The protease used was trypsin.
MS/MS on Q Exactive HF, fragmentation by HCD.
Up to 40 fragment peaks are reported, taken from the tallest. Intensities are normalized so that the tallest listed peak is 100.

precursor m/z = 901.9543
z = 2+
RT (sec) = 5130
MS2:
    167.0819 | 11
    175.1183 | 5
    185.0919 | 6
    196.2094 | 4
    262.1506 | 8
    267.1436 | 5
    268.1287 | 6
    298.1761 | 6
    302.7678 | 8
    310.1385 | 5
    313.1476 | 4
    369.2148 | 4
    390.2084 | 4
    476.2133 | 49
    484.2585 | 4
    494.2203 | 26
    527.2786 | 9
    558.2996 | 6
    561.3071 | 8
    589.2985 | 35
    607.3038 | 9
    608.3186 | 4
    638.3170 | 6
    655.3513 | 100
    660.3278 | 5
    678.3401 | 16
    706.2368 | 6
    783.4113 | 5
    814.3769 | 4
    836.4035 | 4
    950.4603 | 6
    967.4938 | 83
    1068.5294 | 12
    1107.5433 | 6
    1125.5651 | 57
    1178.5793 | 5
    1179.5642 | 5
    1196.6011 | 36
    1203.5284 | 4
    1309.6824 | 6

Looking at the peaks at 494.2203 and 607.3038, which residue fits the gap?
The two peaks differ by 113.0835; this matches leucine or isoleucine (L/I), residue mass 113.0841.

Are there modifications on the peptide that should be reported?
Yes, report cyclisation to pyroglutamate on the N-terminus.

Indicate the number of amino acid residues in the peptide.
The peptide has 18 residues.

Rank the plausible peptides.
[-17.0265]-QPTPSLAGTPSQPPAQSR
How sure: very high

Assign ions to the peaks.
167.08 (PS-H2O internal); 175.12 (y1+); 185.09 (PS internal); 262.15 (y2+); 298.18 (PSL internal); 310.14 (b3+); 313.15 (PSQ internal); 369.21 (PSLA internal); 390.21 (y3+); 476.21 (b5-H2O+); 484.26 (y9++); 494.22 (b5+); 527.28 (PSLAGT internal); 558.30 (y5+); 589.30 (b6-H2O+); 607.30 (b6+); 638.32 (y6-NH3+); 655.35 (y6+); 660.33 (b7-H2O+); 678.34 (b7+); 783.41 (y7+); 836.40 (b9+); 950.46 (y9-NH3+); 967.49 (y9+); 1068.53 (y10+); 1107.54 (y11-H2O+); 1125.57 (y11+); 1178.58 (y12-H2O+); 1179.56 (y12-NH3+); 1196.60 (y12+); 1309.68 (y13+)

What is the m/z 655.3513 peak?
At m/z 655.3513 the ion is y6+, which denotes the last 6 residues (PPAQSR), charge 1+.

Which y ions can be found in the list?
y1, y2, y3, y5, y6, y7, y9, y10, y11, y12 and y13.

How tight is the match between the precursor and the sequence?
Error -1.0 ppm vs. calculated m/z 901.9552.

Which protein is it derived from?
CCDC81 HU domain-containing protein (CHLRE_03g162950v5, A0A2K3DWI7), residues 618 to 635.